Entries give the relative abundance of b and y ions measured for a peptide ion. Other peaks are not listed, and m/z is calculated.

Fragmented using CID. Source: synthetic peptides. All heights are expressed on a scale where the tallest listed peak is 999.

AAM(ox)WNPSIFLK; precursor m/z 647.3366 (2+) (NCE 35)
260.197 <39> (y2)
290.117 <136> (b3)
304.194 <1> (y5++)
352.721 <1> (y6++)
407.265 <271> (y3)
409.742 <1> (y7++)
476.196 <84> (b4)
520.349 <44> (y4)
576.299 <999> (y9++)
590.239 <353> (b5)
607.381 <69> (y5)
611.818 <96> (y10++)
687.292 <16> (b6)
704.434 <870> (y6)
774.324 <17> (b7)
818.477 <400> (y7)
887.408 <141> (b8)
1004.556 <580> (y8)
1034.476 <62> (b9)
1147.560 <101> (b10)
1151.592 <23> (y9)
1222.629 <1> (y10)

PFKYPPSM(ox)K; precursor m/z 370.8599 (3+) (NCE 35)
147.113 <41> (y1)
187.115 <12> (b3++)
191.094 <2> (y3++)
239.620 <37> (y4++)
245.128 <104> (b2)
268.647 <193> (b4++)
288.147 <947> (y5++)
294.148 <32> (y2)
317.173 <938> (b5++)
365.700 <351> (b6++)
373.223 <9> (b3)
381.180 <127> (y3)
409.216 <34> (b7++)
433.726 <149> (y7++)
478.233 <999> (y4)
482.733 <75> (b8++)
507.260 <802> (y8++)
536.287 <383> (b4)
575.286 <246> (y5)
633.340 <44> (b5)
730.392 <1> (b6)
738.349 <122> (y6)
817.424 <3> (b7)

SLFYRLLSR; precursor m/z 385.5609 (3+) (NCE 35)
175.119 <59> (y1)
188.121 <4> (y3++)
201.123 <999> (b2)
262.151 <57> (y2)
322.714 <54> (y5++)
334.182 <37> (b5++)
348.192 <110> (b3)
375.235 <40> (y3)
390.724 <2> (b6++)
404.245 <543> (y6++)
447.266 <43> (b7++)
488.319 <33> (y4)
490.782 <7> (b8++)
511.255 <5> (b4)
534.322 <70> (y8++)
644.420 <3> (y5)
667.356 <5> (b5)
780.440 <4> (b6)
807.484 <1> (y6)

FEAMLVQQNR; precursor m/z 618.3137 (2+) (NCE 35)
175.119 <15> (y1)
277.118 <289> (b2)
289.162 <128> (y2)
348.155 <295> (b3)
379.219 <25> (y6++)
417.220 <315> (y3)
444.740 <39> (y7++)
479.196 <208> (b4)
480.258 <191> (y8++)
545.279 <999> (y4)
592.280 <530> (b5)
644.347 <870> (y5)
691.348 <519> (b6)
757.432 <545> (y6)
819.407 <196> (b7)
888.472 <315> (y7)
947.466 <127> (b8)
959.509 <572> (y8)
1061.508 <82> (b9)
1088.552 <72> (y9)

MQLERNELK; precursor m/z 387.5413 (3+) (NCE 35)
147.113 <16> (y1)
195.123 <2> (y3++)
252.145 <1> (y4++)
260.106 <234> (b2)
260.197 <234> (y2)
329.671 <5> (b5++)
330.195 <26> (y5++)
373.190 <19> (b3)
394.717 <37> (y6++)
451.213 <999> (b7++)
451.259 <999> (y7++)
502.233 <5> (b4)
503.282 <8> (y4)
507.755 <82> (b8++)
515.288 <790> (y8++)
658.334 <2> (b5)
659.383 <5> (y5)
772.377 <2> (b6)
788.426 <3> (y6)
901.420 <5> (b7)
901.510 <5> (y7)